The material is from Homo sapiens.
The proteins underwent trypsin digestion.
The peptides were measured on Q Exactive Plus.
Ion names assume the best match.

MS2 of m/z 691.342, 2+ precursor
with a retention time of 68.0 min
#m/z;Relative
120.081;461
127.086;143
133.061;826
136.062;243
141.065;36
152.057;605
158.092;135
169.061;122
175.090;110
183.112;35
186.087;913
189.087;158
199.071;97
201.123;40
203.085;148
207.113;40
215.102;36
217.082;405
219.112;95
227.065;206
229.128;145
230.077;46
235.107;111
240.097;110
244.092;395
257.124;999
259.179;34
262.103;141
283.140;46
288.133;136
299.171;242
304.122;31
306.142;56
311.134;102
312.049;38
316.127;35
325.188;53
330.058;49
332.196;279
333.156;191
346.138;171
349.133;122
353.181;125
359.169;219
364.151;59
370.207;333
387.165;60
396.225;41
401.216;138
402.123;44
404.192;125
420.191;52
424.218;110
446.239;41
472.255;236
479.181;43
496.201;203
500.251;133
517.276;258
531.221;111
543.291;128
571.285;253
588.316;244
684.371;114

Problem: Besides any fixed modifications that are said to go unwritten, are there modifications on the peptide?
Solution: No modifications to list.

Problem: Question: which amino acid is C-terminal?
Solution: Asparagine, i.e. N.

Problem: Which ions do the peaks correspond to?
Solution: [(120.081, "immonium F"), (133.061, "y1"), (158.092, "a2"), (169.061, "b2-NH3"), (186.087, "b2"), (189.087, "internal SE-CO"), (199.071, "internal SE-H2O"), (207.113, "internal FS-CO"), (217.082, "internal SE"), (219.112, "internal FA"), (229.128, "a3"), (235.107, "internal FS"), (240.097, "b3-NH3"), (244.092, "y2-H2O"), (257.124, "b3"), (262.103, "y2"), (299.171, "internal LGQ"), (332.196, "internal ALF"), (333.156, "internal GQF"), (346.138, "internal FSE-H2O"), (349.133, "y3"), (353.181, "b4-NH3"), (364.151, "internal FSE"), (370.207, "b4"), (446.239, "internal LGQF"), (479.181, "y4-NH3"), (496.201, "y4"), (500.251, "b5-NH3"), (517.276, "b5"), (571.285, "b6-NH3"), (588.316, "b6"), (684.371, "b7-NH3")]

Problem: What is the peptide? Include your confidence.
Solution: NAALFALGQFSEN - almost certain, 99%

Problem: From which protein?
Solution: Importin-4 (IPO4, Q8TEX9), residues 412 to 424.